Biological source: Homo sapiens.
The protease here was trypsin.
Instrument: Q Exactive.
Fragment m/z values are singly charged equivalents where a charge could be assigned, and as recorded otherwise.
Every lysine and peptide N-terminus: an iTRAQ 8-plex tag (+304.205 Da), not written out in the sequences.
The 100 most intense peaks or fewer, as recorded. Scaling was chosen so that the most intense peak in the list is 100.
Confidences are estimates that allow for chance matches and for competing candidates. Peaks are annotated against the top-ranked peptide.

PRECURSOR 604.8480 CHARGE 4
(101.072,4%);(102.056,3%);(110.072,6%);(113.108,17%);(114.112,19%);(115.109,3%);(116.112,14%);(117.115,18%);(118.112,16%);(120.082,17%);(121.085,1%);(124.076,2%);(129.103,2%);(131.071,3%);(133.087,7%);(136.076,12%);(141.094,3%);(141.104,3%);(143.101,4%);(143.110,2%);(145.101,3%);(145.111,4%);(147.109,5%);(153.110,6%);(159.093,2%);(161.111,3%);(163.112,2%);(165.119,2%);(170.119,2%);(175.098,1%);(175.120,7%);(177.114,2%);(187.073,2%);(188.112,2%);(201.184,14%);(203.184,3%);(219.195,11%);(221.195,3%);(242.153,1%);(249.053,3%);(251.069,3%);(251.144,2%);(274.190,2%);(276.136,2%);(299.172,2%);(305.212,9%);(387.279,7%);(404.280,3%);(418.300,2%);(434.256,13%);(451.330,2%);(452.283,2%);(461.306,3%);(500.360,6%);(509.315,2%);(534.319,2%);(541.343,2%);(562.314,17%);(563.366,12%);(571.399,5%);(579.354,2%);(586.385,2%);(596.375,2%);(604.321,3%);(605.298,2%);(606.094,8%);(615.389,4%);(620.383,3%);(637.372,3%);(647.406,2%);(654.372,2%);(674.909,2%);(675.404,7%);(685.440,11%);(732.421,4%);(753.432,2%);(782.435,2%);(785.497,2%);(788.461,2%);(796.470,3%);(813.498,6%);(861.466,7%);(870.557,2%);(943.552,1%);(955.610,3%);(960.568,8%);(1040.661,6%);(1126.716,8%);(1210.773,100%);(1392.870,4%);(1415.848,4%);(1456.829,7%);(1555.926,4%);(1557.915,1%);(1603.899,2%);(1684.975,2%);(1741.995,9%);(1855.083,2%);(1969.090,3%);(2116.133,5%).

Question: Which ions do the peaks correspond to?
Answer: 101.07 [Imm-Q], 102.06 [Imm-E], 113.11 [reporter ion], 114.11 [reporter ion], 115.11 [reporter ion], 116.11 [reporter ion], 117.12 [reporter ion], 118.11 [reporter ion], 136.08 [Imm-Y], 175.12 [y1], 274.19 [y2], 299.17 [int. QLG], 305.21 [tag ion], 387.28 [y3], 434.26 [b1], 500.36 [y4], 534.32 [a2], 562.31 [b2], 571.40 [y5], 647.41 [a3], 675.40 [b3], 685.44 [y6], 732.42 [b4], 782.44 [int. GEYK], 796.47 [y7-NH3], 813.50 [y7], 861.47 [b5], 943.55 [y8-NH3], 960.57 [y8], 1392.87 [y9], 1456.83 [b7], 1555.93 [y10], 1603.90 [b8], 1684.98 [y11], 1742.00 [y12], 1855.08 [y13]

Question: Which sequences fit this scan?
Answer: EQLGEYKFQNALLVR
How sure: 99%

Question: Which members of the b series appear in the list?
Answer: b1, b2, b3, b4, b5, b7 and b8.

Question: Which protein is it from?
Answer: Albumin (ALB, P02768), residues 420 to 434.

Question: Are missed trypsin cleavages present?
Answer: The number of missed sites is 1: after K7.

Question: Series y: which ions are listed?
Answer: y1, y2, y3, y4, y5, y6, y7, y8, y9, y10, y11, y12 and y13.